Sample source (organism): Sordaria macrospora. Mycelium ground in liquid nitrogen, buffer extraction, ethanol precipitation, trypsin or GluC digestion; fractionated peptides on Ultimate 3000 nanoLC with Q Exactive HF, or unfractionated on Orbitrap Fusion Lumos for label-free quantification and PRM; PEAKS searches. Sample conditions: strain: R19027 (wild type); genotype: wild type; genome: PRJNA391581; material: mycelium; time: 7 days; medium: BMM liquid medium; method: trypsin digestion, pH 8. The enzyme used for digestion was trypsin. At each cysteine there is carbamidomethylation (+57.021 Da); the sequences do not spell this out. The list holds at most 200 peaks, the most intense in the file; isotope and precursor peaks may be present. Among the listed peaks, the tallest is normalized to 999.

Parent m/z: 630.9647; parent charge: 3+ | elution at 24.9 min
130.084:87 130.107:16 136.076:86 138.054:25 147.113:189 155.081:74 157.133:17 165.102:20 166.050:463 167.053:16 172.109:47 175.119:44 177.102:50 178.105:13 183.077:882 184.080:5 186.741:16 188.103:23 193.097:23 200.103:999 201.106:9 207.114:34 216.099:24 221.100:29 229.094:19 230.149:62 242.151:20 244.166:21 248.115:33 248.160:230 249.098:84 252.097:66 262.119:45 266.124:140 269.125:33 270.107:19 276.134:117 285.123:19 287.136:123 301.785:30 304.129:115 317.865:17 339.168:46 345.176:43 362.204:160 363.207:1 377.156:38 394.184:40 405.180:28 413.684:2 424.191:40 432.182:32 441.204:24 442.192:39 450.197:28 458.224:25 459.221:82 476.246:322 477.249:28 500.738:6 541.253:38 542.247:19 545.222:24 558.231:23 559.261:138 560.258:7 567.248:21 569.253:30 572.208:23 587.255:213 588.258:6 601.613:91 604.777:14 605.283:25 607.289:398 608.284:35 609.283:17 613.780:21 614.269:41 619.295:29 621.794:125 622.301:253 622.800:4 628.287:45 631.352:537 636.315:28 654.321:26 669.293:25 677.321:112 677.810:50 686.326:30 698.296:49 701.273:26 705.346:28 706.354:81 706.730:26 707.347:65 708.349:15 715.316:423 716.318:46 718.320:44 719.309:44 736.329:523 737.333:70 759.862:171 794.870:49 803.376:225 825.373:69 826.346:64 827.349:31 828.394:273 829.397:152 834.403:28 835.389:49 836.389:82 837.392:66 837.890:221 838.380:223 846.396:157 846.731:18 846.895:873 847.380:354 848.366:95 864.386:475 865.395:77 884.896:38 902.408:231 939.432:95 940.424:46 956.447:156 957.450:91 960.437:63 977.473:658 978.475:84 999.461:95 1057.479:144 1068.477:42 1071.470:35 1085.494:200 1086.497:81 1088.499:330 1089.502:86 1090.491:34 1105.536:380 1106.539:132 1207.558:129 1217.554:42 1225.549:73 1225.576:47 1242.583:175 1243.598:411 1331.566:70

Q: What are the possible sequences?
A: AQSSFQHQLQEMNNTK (confidence 0.99)

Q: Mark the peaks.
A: y1-NH3+ at 130.084; y1+ at 147.113; a2+ at 172.109; b2-NH3+ at 183.077; b2-NH3+ 13C at 184.080; QS-CO internal at 188.103; b2+ at 200.103; b2+ 13C at 201.106; QS internal at 216.099; NN internal at 229.094; y2-H2O+ at 230.149; QL internal at 242.151; y2+ at 248.160; QH internal at 266.124; b3-H2O+ at 269.125; b3-NH3+ at 270.107; FQ internal at 276.134; b3+ at 287.136; y3-NH3+ at 345.176; y3+ at 362.204; y3+ 13C at 363.207; QHQ internal at 394.184; QSSF internal at 450.197; y4-NH3+ at 459.221; y4+ at 476.246; y4+ 13C at 477.249; FQHQ internal at 541.253; y5+ at 607.289; y10++ at 621.794; y11-NH3++ at 677.321; y6-H2O+ at 718.320; y6-NH3+ at 719.309; y6+ at 736.329; y6+ 13C at 737.333; y14-NH3++ at 837.890; y14++ at 846.396; y7+ at 864.386; y7+ 13C at 865.395; y8-NH3+ at 960.437; y8+ at 977.473; y8+ 13C at 978.475; y9-NH3+ at 1088.499; y9-NH3+ 13C at 1089.502; y9+ at 1105.536; y9+ 13C at 1106.539; y10-NH3+ at 1225.576; y10+ at 1242.583

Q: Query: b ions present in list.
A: b2 and b3.

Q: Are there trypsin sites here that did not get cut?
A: No, none.

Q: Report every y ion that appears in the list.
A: y1, y2, y3, y4, y5, y6, y7, y8, y9, y10 and y14.